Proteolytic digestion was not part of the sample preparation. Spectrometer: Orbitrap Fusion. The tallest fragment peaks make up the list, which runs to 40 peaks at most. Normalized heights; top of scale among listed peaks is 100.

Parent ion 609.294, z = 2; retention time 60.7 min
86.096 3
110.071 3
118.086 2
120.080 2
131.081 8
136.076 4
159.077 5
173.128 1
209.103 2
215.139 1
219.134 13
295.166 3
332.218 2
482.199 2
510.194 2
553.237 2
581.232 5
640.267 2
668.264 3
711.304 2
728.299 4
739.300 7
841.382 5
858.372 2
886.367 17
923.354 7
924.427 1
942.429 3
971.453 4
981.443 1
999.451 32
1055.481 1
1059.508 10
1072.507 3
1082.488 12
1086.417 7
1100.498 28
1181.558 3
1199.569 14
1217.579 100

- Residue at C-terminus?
  Valine (V)

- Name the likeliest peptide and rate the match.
  SAGGEEHAFLTV
Match confidence: 99%
Lower-ranked matches: -

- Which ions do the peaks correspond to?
  y1: 118.086
y2: 219.134
y3: 332.218
y10: 1059.508
b2: 159.077
b7: 668.264
b8: 739.300
b9: 886.367
b10: 999.451
b11: 1100.498
b10-H2O: 981.443
b11-H2O: 1082.488
a2: 131.081
a7: 640.267
a8: 711.304
a9: 858.372
a10: 971.453
a11: 1072.507
prec: 1217.579
HA internal: 209.103
LT internal: 215.139
immonium L/I: 86.096
immonium H: 110.071
immonium F: 120.080

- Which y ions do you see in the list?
  y1, y2, y3 and y10.

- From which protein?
  RNA-binding protein 12 (RBM12, Q9NTZ6), residues 699 to 710.

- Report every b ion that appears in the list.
  b2, b7, b8, b9, b10 and b11.

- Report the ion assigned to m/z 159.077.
  The ion b2 gives the peak at m/z 159.077; it corresponds to the first 2 residues (SA), charge 1+.